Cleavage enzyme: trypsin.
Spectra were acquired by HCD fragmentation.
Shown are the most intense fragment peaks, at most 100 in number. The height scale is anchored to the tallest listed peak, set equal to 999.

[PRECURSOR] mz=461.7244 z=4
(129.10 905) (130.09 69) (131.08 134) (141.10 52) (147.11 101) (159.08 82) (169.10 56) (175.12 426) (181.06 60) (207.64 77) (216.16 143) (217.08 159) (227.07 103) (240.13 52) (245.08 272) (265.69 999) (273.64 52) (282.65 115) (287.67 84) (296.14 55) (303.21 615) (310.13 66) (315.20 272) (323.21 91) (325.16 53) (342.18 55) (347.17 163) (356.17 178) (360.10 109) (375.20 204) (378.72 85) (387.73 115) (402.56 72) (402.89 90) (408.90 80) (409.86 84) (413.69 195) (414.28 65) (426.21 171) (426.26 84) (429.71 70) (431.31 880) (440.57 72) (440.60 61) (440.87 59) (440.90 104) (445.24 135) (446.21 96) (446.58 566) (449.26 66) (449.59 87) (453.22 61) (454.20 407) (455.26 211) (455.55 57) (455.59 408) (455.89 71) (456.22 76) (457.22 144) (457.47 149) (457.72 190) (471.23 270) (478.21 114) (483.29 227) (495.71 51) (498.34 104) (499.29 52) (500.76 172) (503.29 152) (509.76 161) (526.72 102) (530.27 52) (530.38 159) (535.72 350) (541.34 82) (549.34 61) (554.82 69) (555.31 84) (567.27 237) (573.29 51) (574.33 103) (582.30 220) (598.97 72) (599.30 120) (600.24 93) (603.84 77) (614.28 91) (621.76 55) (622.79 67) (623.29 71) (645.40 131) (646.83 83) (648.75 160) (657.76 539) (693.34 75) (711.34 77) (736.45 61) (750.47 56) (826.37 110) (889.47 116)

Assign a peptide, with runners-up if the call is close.
[-17.0265]-QRGEKEDEDEDVKKR, probability 0.99

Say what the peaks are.
175.12 [y_1]; 207.64 [y_3-NH3++]; 216.16 [y_3++]; 217.08 [ED-CO internal]; 227.07 [ED-H2O internal]; 245.08 [ED internal]; 265.69 [y_4++]; 282.65 [b_5-H2O++]; 303.21 [y_2]; 323.21 [y_5++]; 325.16 [b_3]; 347.17 [b_6-H2O++]; 356.17 [b_6++]; 360.10 [DED internal]; 378.72 [y_6-H2O++]; 387.73 [y_6++]; 413.69 [b_7++]; 414.28 [y_3-NH3]; 426.21 [a_4]; 431.31 [y_3]; 445.24 [y_7++]; 454.20 [b_4]; 457.22 [precursor-H2O++++]; 457.47 [precursor-NH3++++]; 457.72 [precursor-NH3++++ iso1]; 478.21 [b_8++]; 500.76 [y_8-H2O++]; 509.76 [y_8++]; 526.72 [b_9-H2O++]; 530.38 [y_4]; 535.72 [b_9++]; 567.27 [y_9++]; 582.30 [b_5]; 600.24 [b_10++]; 622.79 [y_10-H2O++]; 623.29 [y_10-H2O++ iso1]; 645.40 [y_5]; 648.75 [b_11-H2O++]; 657.76 [b_11++]; 711.34 [b_6]; 826.37 [b_7]; 889.47 [y_7]

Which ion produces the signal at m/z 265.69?
m/z 265.69: y_4++, the last 4 residues (VKKR), charge 2+.

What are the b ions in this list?
b3, b4, b5, b6, b7, b8, b9, b10 and b11.